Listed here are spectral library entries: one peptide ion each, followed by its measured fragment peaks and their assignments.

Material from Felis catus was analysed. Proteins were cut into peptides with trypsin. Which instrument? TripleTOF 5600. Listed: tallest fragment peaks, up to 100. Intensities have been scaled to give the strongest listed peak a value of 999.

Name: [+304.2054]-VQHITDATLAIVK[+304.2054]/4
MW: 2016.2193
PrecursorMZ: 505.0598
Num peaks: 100
110.07 457 imm(H)
129.10 74
130.09 35
136.08 27
139.09 37
141.09 38
143.11 69
145.10 92
147.11 46
149.12 60
157.13 52
163.10 28
185.13 32
185.17 62
187.14 32 internal IT-CO
188.15 30
201.19 271
203.18 179
205.19 162
211.11 28
213.12 33
215.12 80
215.14 35 internal IT
217.08 73 internal TD
219.19 229
221.10 32
221.20 77
223.15 40
223.20 82
233.13 51
251.15 64 internal HI
270.11 37
288.12 32 internal TDA
304.22 35
305.20 43
305.21 125 tag ion
334.70 33
335.20 417 b3^2
362.19 32
365.19 35
371.16 62
376.29 60 a1
389.17 25 internal TDAT
403.29 26
404.28 527 b1
420.25 28
450.32 60
451.31 782 y1
451.33 105
461.30 36
467.22 57
490.78 119 b6-H2O^2
499.29 33
531.33 33
532.34 999 b2
533.37 32 y2-NH3
550.38 405 y2
550.41 64
567.80 28
576.32 30
577.28 28
621.30 60
625.41 40
641.38 69
641.40 60
641.40 95 a3
641.44 32
663.40 42
663.47 33 y3
668.41 32
669.38 393 b10-NH3^2
669.40 300 b3
669.42 184
670.43 27
754.48 58
754.49 55 a4
754.51 40
782.46 70
782.48 229 b4
782.49 153
848.43 44
865.50 78 b5-H2O
883.54 141 b5
954.52 38
981.52 51 b6-NH3
998.53 36
998.56 591 b6
998.58 46
1041.59 36 a7
1067.63 34
1069.59 337 b7
1124.62 35
1126.61 87
1126.62 36
1134.64 31
1142.67 36
1152.60 35
1152.62 518
1152.64 58 b8-H2O
1170.64 92 b8
Est. probability: 99%

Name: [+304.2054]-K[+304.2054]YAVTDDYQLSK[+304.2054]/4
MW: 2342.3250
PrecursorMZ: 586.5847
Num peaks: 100
110.07 637
127.08 93
129.10 106
136.07 818 imm(Y)
139.09 158
141.09 137
143.10 269
143.11 187
145.10 447
147.11 162
149.12 150
155.09 93
157.10 195
158.08 106
158.09 81
159.09 162
159.11 118
160.09 162
163.10 100
163.11 125
173.11 95
175.12 150
188.11 106
188.15 106
199.11 81
201.18 999
203.18 390
205.19 270
215.12 84
219.19 553
221.19 251
223.20 268
227.10 87
229.12 100
302.15 87
304.22 93
305.20 145
305.21 193 tag ion
305.21 226
321.21 131
322.24 125
323.18 126
323.22 369
330.16 112
332.11 125
362.25 81
369.26 174 b1^2
388.28 112
404.28 131
418.29 106
420.22 131
420.24 212
440.27 117
450.77 81
451.32 642 y1
451.33 150
485.80 143
486.31 414 b3^2
519.30 87
537.34 106
538.35 739 y2
549.33 95
554.33 77
562.36 125
580.33 100
583.32 75
612.32 91
618.34 137
634.36 94
651.43 93 y3
651.45 87
653.34 93
653.39 338
662.31 206
662.33 255
667.41 81
678.38 143
701.39 436 b7^2
731.43 119
752.43 80
753.41 106
796.43 119
852.53 223
867.50 95
885.50 77
900.59 162 b2
942.60 100
997.48 82
1069.67 181
1083.55 76
1097.59 150
1215.67 466
1274.70 78
1284.70 181
1286.77 120 b6
1302.69 168
1345.73 153
1373.72 112
1373.78 243
1399.75 106
Est. probability: 99%

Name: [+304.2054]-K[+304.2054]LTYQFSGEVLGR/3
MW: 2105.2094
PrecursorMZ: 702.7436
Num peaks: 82
110.08 207
136.07 435 imm(Y)
139.09 353
143.11 278
145.11 549
147.11 384
157.10 285
158.10 197
159.10 207
161.11 196
162.10 235
163.11 235
175.12 353 y1
201.19 999
203.19 314
205.20 197
215.13 257
219.19 471
221.20 274
223.20 403
274.10 196 internal SGE
286.14 236
305.22 324
323.22 207
328.20 364 y3-NH3
346.22 158
371.18 157
373.20 211
388.28 158
404.28 247
406.26 167
418.30 247
419.25 353
420.23 157
444.29 403 y4
451.31 424
468.27 246
490.25 158
512.27 196
548.34 274
548.37 413
605.36 157
621.89 246 b5^2
630.36 363 y6
632.85 314
633.33 198
681.36 374
717.39 542 y7
737.52 707 b1
749.43 168
769.42 128
789.33 158
790.46 157
808.43 208
810.50 128
831.97 157 b9^2
833.42 139
864.45 353 y8
864.48 589
942.48 157
973.57 128
975.45 167
975.52 285
992.51 353 y9
992.56 196
1003.50 128
1016.50 129
1024.55 128
1086.70 246
1135.61 207
1155.54 236
1155.61 158
1160.59 157
1256.54 128
1256.61 297
1256.65 168 y11
1289.68 158
1369.79 196
1370.74 157
1473.86 129
1497.78 119
1839.92 157
Est. probability: 99%

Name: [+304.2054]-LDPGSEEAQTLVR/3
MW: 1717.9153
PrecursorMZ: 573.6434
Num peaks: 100
102.05 47
130.05 22
139.08 42
141.09 26
143.10 23
143.11 30
145.11 32
147.11 31
149.12 31
153.11 53
155.08 76 internal PG
158.09 28 y1-NH3
171.07 26
173.09 24
175.12 199 y1
185.09 40
185.16 28
187.15 47
189.08 24
199.07 30
200.10 39 internal AQ
201.18 63
203.18 30
205.19 32
213.08 49
215.13 24
215.15 28
217.08 25
219.19 33
221.19 32
224.10 70 internal PGS-H2O
230.11 32 internal QT
231.10 30 internal EE-CO
241.08 22 internal EE-H2O
242.09 24
242.11 49 internal PGS
257.16 66 y2-NH3
259.09 49 internal EE
274.18 47
274.19 64 y2
283.14 36
301.15 30
304.22 70
305.21 109
325.18 25
326.17 28
328.11 28
349.26 27
353.15 40
370.25 41 y3-NH3
371.16 30 internal PGSE
387.26 37
387.28 51 y3
388.26 23
390.30 54 a1
418.29 227 b1
435.32 30
451.31 24
451.33 24
471.29 23 y4-NH3
488.32 142 y4
488.33 110
523.21 27
532.34 26
533.32 999 b2
533.36 33
534.33 104
598.36 24 y5-H2O
598.37 37
599.34 40 y5-NH3
599.37 63
616.36 81
616.39 101 y5
670.39 24 y6-NH3
687.41 326 y6
687.46 29
688.40 52
688.42 38
701.41 32
756.40 36
756.43 41 b5-H2O
774.42 36 b5
798.44 25 y7-H2O
798.46 41
799.42 24 y7-NH3
816.43 44
816.45 120 y7
816.47 108
875.47 27
903.49 55 b6
927.49 47 y8-H2O
945.49 73 y8
945.54 32
996.53 25
1014.55 26
1032.53 75 b7
1032.56 36
1071.56 41 y10-H2O
1089.52 26
1089.55 68 y10
Est. probability: 99%